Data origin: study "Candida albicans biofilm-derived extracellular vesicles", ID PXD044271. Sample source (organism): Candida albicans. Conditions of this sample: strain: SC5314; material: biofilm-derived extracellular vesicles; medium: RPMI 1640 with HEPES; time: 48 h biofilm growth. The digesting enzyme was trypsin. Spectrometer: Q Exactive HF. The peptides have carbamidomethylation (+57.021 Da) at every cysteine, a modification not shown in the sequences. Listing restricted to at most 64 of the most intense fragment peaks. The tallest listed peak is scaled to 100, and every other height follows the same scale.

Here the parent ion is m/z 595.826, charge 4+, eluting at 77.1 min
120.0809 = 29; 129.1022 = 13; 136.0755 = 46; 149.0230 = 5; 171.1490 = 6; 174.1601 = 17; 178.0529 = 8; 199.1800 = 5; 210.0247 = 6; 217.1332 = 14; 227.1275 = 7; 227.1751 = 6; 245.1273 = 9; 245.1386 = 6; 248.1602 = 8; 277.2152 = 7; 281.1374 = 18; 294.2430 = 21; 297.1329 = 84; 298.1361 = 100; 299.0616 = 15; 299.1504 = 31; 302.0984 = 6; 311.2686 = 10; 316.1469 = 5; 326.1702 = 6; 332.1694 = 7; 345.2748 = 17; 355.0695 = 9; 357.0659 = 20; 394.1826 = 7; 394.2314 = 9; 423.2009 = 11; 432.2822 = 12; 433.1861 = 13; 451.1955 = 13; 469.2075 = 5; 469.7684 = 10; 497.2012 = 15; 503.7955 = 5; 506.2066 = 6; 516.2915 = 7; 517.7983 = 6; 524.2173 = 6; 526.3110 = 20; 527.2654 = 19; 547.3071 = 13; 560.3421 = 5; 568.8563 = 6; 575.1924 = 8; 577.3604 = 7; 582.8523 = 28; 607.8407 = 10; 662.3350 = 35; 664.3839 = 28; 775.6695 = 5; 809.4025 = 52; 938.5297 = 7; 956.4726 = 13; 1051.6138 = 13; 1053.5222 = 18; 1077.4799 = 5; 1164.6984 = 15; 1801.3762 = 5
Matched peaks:
248.1602 → y2 +TK
432.2822 → y4 +AI
547.3071 → y5 +D
662.3350 → y6 +N[Deamidated]
809.4025 → y7 +F
956.4726 → y8 +F
1053.5222 → y9 +P
527.2654 → y9^2+
129.1022 → b2^2+ +KK
938.5297 → b8
469.7684 → b8^2+
1051.6138 → b9 +L
526.3110 → b9^2+
1164.6984 → b10 +L
582.8523 → b10^2+
664.3839 → b11^2+ +Y
517.7983 → b9-NH3^2+
302.0984 → internal-N[Deamidated]DA
326.1702 → internal-PDL
120.0809 → imm F
136.0755 → imm Y
Leading candidate: KKPDLENLLLYPFFN[Deamidated]DAITK
Estimated confidence: 99%
Calculated monoisotopic mass: 2379.2726 Da | Intensity explained: 41% | Precursor neutral mass: 2379.275 Da | Residues whose order the peaks leave open: P3-L8, A17-I18, T19-K20